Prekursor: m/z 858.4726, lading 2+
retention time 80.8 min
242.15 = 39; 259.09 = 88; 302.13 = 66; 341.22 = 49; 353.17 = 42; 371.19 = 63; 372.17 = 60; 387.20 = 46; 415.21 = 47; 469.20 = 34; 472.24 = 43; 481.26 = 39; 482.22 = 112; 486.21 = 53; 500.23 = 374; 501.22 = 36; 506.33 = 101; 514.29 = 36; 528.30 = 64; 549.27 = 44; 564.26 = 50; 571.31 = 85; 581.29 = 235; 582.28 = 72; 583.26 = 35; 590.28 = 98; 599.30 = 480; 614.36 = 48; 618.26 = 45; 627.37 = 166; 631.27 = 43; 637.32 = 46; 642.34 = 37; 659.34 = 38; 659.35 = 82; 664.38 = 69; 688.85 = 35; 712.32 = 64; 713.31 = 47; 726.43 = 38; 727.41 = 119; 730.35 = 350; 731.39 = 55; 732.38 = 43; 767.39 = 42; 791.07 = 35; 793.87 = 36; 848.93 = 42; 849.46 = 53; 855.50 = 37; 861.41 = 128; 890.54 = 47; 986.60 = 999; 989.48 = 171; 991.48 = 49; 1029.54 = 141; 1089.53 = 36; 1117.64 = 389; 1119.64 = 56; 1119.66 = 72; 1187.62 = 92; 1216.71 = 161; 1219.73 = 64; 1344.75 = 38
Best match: EELQVMPGNIVFVLK
Conf.: strong, 90%
PTMs: none
Chemical formula: C79H130N18O22S
Calculated mass: 1714.9328 Da
Precursor error: -1.2 ppm
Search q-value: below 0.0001
Source protein: Neutrophil cytosol factor 2 (NCF2, P19878)
Residues: 257-271
Taxon: Homo sapiens
Observed mass: 1714.931 Da
Residues whose order the peaks leave open: P7-V11, F12-K15
Peak identities: b2 (259.09), int LQV (341.22), int ELQ (371.19), b3 (372.17), a4 (472.24), b4-H2O (482.22), b4 (500.23), y4 (506.33), a5 (571.31), b5-H2O (581.29), b5 (599.30), b6-H2O (712.32), b6-NH3 (713.31), b6 (730.35), p-H2O^2+ (849.46), y9 (986.60), y10 (1117.64), y11 (1216.71), y12 (1344.75)

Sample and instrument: Derived from Homo sapiens. Recorded for this sample: material: esophagogastric junction tissue. Cleaved with trypsin. The mass spectrometer used for acquisition was autoflex.